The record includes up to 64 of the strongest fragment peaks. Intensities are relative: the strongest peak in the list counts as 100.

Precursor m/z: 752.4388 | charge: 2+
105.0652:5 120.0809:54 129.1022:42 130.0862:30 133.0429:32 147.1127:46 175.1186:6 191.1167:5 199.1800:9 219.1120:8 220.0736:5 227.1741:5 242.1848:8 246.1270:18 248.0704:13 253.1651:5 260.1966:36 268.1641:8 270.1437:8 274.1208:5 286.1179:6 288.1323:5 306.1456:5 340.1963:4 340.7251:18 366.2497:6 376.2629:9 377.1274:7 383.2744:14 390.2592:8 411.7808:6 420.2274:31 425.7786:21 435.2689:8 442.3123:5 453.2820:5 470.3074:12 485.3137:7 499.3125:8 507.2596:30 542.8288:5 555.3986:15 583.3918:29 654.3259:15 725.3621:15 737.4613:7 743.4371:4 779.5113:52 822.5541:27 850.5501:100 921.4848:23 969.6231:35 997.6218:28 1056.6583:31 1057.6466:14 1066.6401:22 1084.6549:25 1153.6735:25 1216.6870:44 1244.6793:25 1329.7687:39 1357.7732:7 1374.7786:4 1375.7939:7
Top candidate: LLRSLPVAFSC[Carbamidomethyl]LK (0.99)
Bonds covered: 11 of 12
Order taken from the database: none
Fragment annotation: y1 = 147.11 | y2 = 260.20 | y3 = 420.23 | y4 = 507.26 | y5 = 654.33 | y6 = 725.36 | y8 = 921.48 | b2 = 227.17 | b3 = 383.27 | b4 = 470.31 | b5 = 583.39 | b6^2 = 340.73 | b7 = 779.51 | b7^2 = 390.26 | b8 = 850.55 | b8^2 = 425.78 | b9 = 997.62 | b9^2 = 499.31 | b10 = 1084.65 | b10^2 = 542.83 | b11 = 1244.68 | b12 = 1357.77 | y1-H2O = 129.10 | y1-NH3 = 130.09 | y2-H2O = 242.18 | b3-NH3 = 366.25 | b4-NH3 = 453.28 | b10-H2O = 1066.64 | a2 = 199.18 | a4 = 442.31 | a5 = 555.40 | a8 = 822.55 | a9 = 969.62 | a10 = 1056.66 | a11 = 1216.69 | a12 = 1329.77 | precursor-H2O^2 = 743.44 | int AF-CO = 191.12 | int AF = 219.11 | int SC[Carbamidomethyl]-CO = 220.07 | int C[Carbamidomethyl]L-CO = 246.13 | int SC[Carbamidomethyl] = 248.07 | int PVA = 268.16 | int C[Carbamidomethyl]L = 274.12 | int AFS-H2O = 288.13 | int AFS = 306.15 | imm. F = 120.08 | imm. C(cam) = 133.04

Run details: Experimental condition: run type: standard. The fragmentation method was HCD. Source: synthetic peptides.